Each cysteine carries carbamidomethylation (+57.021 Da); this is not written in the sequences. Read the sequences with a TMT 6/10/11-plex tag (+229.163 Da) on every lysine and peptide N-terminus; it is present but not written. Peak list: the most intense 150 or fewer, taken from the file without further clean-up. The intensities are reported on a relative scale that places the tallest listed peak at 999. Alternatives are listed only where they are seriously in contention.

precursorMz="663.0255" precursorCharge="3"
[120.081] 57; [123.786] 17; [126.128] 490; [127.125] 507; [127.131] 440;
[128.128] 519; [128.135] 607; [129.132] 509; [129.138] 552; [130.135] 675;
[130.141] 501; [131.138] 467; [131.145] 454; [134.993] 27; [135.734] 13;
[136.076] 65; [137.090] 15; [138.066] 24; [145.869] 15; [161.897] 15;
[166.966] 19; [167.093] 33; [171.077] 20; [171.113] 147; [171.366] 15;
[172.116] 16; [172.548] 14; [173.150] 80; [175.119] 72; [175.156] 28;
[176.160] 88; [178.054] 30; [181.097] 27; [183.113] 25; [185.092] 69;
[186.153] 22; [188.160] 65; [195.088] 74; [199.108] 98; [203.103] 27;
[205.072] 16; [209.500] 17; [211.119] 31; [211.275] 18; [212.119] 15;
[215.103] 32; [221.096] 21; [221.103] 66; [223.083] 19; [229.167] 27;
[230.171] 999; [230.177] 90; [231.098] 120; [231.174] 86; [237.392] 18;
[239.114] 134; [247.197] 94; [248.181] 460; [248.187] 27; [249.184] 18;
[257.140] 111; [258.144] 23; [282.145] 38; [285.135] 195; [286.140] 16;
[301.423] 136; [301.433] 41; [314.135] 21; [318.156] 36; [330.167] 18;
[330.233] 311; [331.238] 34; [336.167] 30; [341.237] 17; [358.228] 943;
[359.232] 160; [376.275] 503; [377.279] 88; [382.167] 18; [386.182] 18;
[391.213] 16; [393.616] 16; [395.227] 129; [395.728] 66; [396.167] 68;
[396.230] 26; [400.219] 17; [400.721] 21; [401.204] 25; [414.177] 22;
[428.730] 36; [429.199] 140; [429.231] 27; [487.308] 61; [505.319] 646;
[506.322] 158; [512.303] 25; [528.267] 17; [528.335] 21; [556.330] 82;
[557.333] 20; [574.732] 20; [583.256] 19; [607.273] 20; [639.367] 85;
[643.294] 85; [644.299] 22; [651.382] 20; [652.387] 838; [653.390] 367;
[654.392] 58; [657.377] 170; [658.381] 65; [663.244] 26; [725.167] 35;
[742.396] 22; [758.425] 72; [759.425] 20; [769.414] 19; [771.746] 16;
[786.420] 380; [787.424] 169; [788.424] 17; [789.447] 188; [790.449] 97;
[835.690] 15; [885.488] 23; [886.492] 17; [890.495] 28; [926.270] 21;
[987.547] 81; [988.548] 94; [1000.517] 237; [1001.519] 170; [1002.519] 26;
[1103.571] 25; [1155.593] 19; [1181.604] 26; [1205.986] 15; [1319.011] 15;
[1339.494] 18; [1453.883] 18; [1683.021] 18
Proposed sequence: QPTTEVDPTHFEK
Confidence: secure, 99%
Lower-ranked matches: n/a
PTMs: only the fixed ones
Elemental formula: C83[13C]8H141N19[15N]2O28
Theoretical neutral mass: 1986.0464 Da
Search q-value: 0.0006
From protein: Tyrosine-protein kinase JAK1 (Jak1, P52332)
Residues: 859-871
Measured neutral mass: 1986.055 Da
Peak annotations:
Imm-F	120.081
reporter	126.128
reporter	127.125
reporter	127.131
reporter	128.128
reporter	128.135
reporter	129.132
reporter	129.138
reporter	130.135
reporter	130.141
reporter	131.138
reporter	131.145
internal-PT-CO	171.113
internal-PT-CO M+1	172.116
internal-PT-H2O	181.097
internal-TT-H2O	185.092
internal-PT	199.108
internal-TT	203.103
internal-TH-CO	211.119
internal-VD	215.103
internal-TH-H2O	221.103
whole tag	230.171
internal-TE	231.098
whole tag M+1	231.174
internal-TH	239.114
internal-HF-CO	257.140
internal-HF-CO M+1	258.144
internal-HF	285.135
internal-HF M+1	286.140
internal-DPT	314.135
internal-PTH-H2O	318.156
internal-TEV	330.167
a1	330.233
a1 M+1	331.238
internal-PTH	336.167
b1	358.228
b1 M+1	359.232
y1	376.275
y1 M+1	377.279
internal-THF	386.182
y4(2+)	395.227
y4(2+) M+1	395.728
internal-HFE-H2O	396.167
y4(2+) M+2	396.230
internal-HFE	414.177
internal-PTTE	429.199
y2-H2O	487.308
y2	505.319
y2 M+1	506.322
internal-PTTEV	528.267
a3	528.335
b3	556.330
b3 M+1	557.333
b4-H2O	639.367
internal-PTTEVD	643.294
internal-PTTEVD M+1	644.299
y3	652.387
y3 M+1	653.390
y3 M+2	654.392
b4	657.377
b4 M+1	658.381
a5	758.425
a5 M+1	759.425
b5	786.420
b5 M+1	787.424
b5 M+2	788.424
y4	789.447
y4 M+1	790.449
b6	885.488
b6 M+1	886.492
y5	890.495
y6	987.547
y6 M+1	988.548
b7	1000.517
b7 M+1	1001.519
b7 M+2	1002.519

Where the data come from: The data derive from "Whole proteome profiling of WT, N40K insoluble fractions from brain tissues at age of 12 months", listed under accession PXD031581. Taxonomy: Mus musculus. The sample: run type: fraction series; material: hippocampus; time: 12 months of age; extract: RIPA-insoluble fraction (8 M urea, 2% SDS); tmt mix: wild type and N40K transgenic; fraction: 32. Digestion protease: trypsin. Fragment spectra were generated by HCD and measured on Q Exactive HF.